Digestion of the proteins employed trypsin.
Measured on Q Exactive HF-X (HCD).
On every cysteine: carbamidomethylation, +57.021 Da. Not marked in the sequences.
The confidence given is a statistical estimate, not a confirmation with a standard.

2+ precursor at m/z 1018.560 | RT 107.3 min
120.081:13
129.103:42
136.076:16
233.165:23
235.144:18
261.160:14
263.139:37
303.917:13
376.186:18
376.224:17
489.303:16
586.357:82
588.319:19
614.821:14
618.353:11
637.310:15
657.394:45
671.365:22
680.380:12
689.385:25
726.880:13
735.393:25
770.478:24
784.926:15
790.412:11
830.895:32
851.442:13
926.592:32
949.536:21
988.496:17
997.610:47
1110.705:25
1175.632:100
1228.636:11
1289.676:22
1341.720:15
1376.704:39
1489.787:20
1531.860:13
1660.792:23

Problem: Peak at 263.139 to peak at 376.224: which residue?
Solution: The two peaks differ by 113.085; this matches leucine or isoleucine (L/I), residue mass 113.084.

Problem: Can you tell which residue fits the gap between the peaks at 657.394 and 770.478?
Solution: They sit 113.084 apart, and that matches leucine or isoleucine (L/I) (residue mass 113.084).

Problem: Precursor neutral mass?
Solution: Applying (m/z − 1.00728) × 2 yields 2035.105 Da.

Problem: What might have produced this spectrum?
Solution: VYLEGSNYIAGVIAPLTQK [0.99]

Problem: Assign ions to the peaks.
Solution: y4 (489.303); y5 (586.357); y6 (657.394); y7 (770.478); y10 (997.610); y15 (1531.860); b2 (263.139); b3 (376.224); y1-H2O (129.103); a2 (235.144); imm(Y) (136.076)

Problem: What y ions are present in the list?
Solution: y4, y5, y6, y7, y10 and y15.

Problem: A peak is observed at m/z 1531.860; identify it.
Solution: m/z 1531.860 corresponds to y15, i.e. the last 15 residues (GSNYIAGVIAPLTQK), charge 1+.

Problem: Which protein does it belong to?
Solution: Epiplakin (Eppk1, Q8R0W0), residues 1899 to 1917.